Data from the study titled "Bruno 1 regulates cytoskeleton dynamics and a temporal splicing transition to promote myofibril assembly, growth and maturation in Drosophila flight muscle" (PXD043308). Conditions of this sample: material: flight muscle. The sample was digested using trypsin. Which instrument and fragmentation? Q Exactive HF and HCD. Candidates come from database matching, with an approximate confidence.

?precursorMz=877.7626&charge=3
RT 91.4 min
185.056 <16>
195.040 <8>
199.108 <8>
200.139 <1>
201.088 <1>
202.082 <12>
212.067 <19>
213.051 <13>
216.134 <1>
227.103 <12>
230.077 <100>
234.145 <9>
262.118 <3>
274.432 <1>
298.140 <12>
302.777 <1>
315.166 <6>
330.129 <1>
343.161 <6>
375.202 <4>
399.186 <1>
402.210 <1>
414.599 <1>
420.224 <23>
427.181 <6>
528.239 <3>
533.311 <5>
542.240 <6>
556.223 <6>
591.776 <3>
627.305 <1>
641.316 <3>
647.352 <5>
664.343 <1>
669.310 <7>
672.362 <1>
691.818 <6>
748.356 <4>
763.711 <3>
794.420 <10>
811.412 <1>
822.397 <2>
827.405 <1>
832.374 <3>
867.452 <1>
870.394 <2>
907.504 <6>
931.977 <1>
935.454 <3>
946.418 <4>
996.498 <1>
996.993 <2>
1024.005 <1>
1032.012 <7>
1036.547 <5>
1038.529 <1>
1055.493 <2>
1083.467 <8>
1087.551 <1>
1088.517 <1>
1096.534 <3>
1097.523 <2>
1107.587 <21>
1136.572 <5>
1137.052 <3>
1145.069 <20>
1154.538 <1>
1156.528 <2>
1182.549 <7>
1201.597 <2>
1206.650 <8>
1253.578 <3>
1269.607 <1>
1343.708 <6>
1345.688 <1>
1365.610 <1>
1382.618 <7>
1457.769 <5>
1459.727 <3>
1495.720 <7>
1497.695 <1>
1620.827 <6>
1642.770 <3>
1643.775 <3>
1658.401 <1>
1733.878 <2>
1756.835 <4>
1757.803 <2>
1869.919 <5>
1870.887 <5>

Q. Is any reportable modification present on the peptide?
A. None.

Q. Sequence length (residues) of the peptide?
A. Residue count: 22.

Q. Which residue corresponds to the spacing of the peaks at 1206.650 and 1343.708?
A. Taking the difference yields 137.058, in agreement with histidine (H), residue mass 137.059.

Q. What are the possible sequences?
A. DNIPEAEELYNHVAEIFNIWSK
Assignment confidence: almost certain

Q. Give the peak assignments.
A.
230.077	b2
420.224	y3
1107.587	y9
1145.069	y19++
212.067	b2-H2O
213.051	b2-NH3
202.082	a2
227.103	int. PE
298.140	int. PEA
794.420	y6
234.145	y2
1206.650	y10
199.108	int. PE-CO
669.310	int. PEAEEL
1032.012	y17++
427.181	int. PEAE
343.161	b3
1343.708	y11
556.223	int. PEAEE
315.166	a3
1620.827	y13
907.504	y7
1457.769	y12
1036.547	y8
647.352	y5
533.311	y4
375.202	int. IFN
763.711	y19+++
1096.534	y18++
262.118	int. FN
996.993	y16++ isotope
1097.523	b19-H2O++
1201.597	y20++
1156.528	b10-H2O
330.129	int. EAE
996.498	y16++
402.210	y3-H2O
867.452	y14++
216.134	y2-H2O
931.977	y15++
672.362	y11++
201.088	int. EA